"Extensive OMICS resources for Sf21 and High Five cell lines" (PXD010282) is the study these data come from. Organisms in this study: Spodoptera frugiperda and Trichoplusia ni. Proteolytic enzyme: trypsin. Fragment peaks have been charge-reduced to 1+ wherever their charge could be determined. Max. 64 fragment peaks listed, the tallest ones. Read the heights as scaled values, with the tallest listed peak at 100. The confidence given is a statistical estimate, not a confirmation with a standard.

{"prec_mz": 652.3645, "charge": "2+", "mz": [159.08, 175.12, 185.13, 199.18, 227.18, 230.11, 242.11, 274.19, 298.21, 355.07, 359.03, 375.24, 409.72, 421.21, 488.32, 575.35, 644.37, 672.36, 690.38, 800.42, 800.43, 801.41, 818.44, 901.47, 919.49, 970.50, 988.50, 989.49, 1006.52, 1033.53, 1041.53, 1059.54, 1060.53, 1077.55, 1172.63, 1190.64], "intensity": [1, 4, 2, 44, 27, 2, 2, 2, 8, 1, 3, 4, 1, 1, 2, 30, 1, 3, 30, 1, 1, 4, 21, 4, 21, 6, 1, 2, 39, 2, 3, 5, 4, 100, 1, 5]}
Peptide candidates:
  IIASTQN[Deamidated]SITVR - almost certain, 99%
Modifications: deamidation on N7 | Elemental formula: C55H98N16O20 | Monoisotopic mass: 1302.7143 Da | Matched intensity: 95% | Organism: Trichoplusia ni | Observed mass: 1302.714 Da | Order not shown by the fragments: none
Assigned peaks:
ion	m/z
int. AS	159.08
y_1	175.12
int. IA	185.13
a_2	199.18
b_2	227.18
int. TQ	230.11
y_2	274.19
b_3	298.21
y_3	375.24
y_7^2	409.72
y_4	488.32
y_5	575.35
y_6-18	672.36
y_6	690.38
y_7-18	800.43
y_7-17	801.41
y_7	818.44
y_8-18	901.47
y_8	919.49
y_9-18	988.50
y_9-17	989.49
y_9	1006.52
y_10-18	1059.54
y_10-17	1060.53
y_10	1077.55
y_11-18	1172.63
y_11	1190.64